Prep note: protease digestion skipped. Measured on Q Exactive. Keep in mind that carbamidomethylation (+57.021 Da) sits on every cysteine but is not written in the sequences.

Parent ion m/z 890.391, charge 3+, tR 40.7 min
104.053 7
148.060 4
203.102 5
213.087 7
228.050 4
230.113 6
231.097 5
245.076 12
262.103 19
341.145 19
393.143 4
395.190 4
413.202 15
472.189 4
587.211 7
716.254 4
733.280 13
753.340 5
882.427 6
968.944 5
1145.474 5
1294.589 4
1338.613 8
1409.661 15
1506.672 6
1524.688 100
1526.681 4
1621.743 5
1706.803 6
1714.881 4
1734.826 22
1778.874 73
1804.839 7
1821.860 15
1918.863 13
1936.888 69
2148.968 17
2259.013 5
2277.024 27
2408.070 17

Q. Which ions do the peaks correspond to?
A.
1524.69,b14
1936.89,b18
2277.02,b21
1734.83,b16
262.10,y2
341.15,internal PDQ
2148.97,b20
2408.07,b22
1821.86,b17
1409.66,b13
413.20,internal DPLS
733.28,y6
1918.86,b18-H2O
245.08,y2-NH3
213.09,b2-H2O
1804.84,b17-NH3
104.05,immonium M
1506.67,b14-H2O
1145.47,y10
1621.74,b15
231.10,b2
968.94,b18++
2259.01,b21-H2O
203.10,a2
716.25,y6-NH3
393.14,y3
148.06,y1
472.19,internal PDQM

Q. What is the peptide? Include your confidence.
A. TEEKSRSFSASQADPLSDPDQMNE, 0.99

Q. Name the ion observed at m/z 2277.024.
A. m/z 2277.024: b21, the first 21 residues (TEEKSRSFSASQADPLSDPDQ), charge 1+.

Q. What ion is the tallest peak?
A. The ion b14 gives the peak at m/z 1524.688; it corresponds to the first 14 residues (TEEKSRSFSASQAD), charge 1+.

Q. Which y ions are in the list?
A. y1, y2, y3, y6 and y10.